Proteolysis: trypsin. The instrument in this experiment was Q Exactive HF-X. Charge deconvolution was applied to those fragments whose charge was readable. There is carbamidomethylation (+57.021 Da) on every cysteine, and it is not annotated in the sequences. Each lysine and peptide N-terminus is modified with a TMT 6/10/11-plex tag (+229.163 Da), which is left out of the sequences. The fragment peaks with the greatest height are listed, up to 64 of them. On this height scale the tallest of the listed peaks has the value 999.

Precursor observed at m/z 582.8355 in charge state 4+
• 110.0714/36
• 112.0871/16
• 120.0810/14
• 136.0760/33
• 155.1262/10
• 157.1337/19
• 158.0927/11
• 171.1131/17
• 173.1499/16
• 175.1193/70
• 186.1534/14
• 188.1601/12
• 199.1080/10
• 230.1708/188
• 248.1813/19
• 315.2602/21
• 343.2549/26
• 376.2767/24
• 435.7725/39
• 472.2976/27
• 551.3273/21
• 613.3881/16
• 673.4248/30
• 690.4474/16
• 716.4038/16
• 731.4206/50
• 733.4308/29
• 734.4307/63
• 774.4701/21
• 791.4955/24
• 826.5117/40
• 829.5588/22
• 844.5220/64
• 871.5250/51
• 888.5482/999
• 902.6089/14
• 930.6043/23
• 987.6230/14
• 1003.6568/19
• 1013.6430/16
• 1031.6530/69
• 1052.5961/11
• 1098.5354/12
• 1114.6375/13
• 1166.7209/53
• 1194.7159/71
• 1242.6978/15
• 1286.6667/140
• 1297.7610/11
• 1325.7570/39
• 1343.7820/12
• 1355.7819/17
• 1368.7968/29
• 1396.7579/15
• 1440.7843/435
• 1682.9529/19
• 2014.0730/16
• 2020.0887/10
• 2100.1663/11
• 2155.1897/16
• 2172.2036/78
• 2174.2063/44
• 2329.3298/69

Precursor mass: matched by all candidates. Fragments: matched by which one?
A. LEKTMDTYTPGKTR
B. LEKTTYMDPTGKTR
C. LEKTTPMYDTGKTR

The answer is LEKTTYMDPTGKTR, option B. Matched b and y ions per candidate: 8 for A, 12 for B and 8 for C.

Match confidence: 99%
Fragment ions:
ion	m/z
y6	888.5482
b8	1440.7843
whole tag	230.1708
b6	1194.7159
y1	175.1193
b5	1031.6530
a6	1166.7209
y6-17	871.5250
y6-18^2	435.7725
b7	1325.7570
imm Y	136.0760
y4-17	673.4248
b2	472.2976
b1	343.2549
y5	791.4955
b4	930.6043
b3	829.5588
y5-17	774.4701
a1	315.2602
a5	1003.6568
PT-28 internal	171.1131
imm R-17	112.0871
b5-18	1013.6430
PTGK internal	613.3881
y4	690.4474
a4	902.6089
y1-17	158.0927
a7	1297.7610
PT internal	199.1080